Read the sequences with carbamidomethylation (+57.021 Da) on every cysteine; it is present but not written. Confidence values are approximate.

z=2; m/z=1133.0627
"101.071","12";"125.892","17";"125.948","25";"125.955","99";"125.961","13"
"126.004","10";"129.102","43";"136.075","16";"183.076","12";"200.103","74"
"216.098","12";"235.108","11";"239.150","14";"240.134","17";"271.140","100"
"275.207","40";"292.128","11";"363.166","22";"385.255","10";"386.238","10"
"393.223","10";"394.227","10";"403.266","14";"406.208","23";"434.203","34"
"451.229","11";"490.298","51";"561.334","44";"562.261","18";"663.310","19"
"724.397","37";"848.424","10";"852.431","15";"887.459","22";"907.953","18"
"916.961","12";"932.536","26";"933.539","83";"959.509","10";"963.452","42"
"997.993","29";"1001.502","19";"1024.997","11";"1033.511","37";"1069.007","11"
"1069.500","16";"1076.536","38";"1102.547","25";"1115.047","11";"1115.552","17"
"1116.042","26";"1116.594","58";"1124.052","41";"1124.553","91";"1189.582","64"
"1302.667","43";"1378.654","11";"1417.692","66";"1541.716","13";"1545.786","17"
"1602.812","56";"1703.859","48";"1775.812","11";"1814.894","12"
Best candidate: AQAYQTGKDISTNYYASQKK (0.99)
Monoisotopic mass: 2264.1073 Da; Mass error: +1.6 ppm; Explained intensity: 73%; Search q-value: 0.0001; Source protein: Endoplasmin (HSP90B1, P14625); Species: Homo sapiens; Measured neutral mass: 2264.111 Da; Residues the ladder does not order: A1-Q2
Identified fragments:
- y2, 275.21
- y3, 403.27
- y4, 490.30
- y5, 561.33
- y6, 724.40
- y7, 887.46
- y8, 1001.50
- y9, 1102.55
- y10, 1189.58
- y11, 1302.67
- y12, 1417.69
- y13, 1545.79
- y14, 1602.81
- y15, 1703.86
- y15^2, 852.43
- y17^2, 997.99
- y18^2, 1033.51
- b2, 200.10
- b3, 271.14
- b4, 434.20
- b5, 562.26
- b6, 663.31
- b8, 848.42
- b9, 963.45
- b10, 1076.54
- b13, 1378.65
- b14, 1541.72
- b16, 1775.81
- y1-H2O, 129.10
- y3-H2O, 385.26
- y3-NH3, 386.24
- y16-NH3, 1814.89
- y16-NH3^2, 907.95
- y18-NH3^2, 1025.00
- b2-NH3, 183.08
- a4, 406.21
- precursor-H2O^2, 1124.05
- precursor-NH3^2, 1124.55
- int TN, 216.10
- int AY, 235.11
- int YQ, 292.13
- int QAY, 363.17
- immonium Q, 101.07
- immonium Y, 136.08

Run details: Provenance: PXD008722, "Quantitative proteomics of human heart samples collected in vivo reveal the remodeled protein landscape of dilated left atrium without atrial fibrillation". The sample under study is from Homo sapiens. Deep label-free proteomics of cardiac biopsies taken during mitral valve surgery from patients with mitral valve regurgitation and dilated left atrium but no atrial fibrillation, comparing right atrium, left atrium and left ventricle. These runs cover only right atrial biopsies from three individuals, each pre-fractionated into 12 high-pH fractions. The sample: material: right atrium biopsy; clinical group: mitral valve regurgitation; fraction: 2. The peptides come from proteins digested with trypsin. Acquisition details: instrument Q Exactive, fragmentation HCD.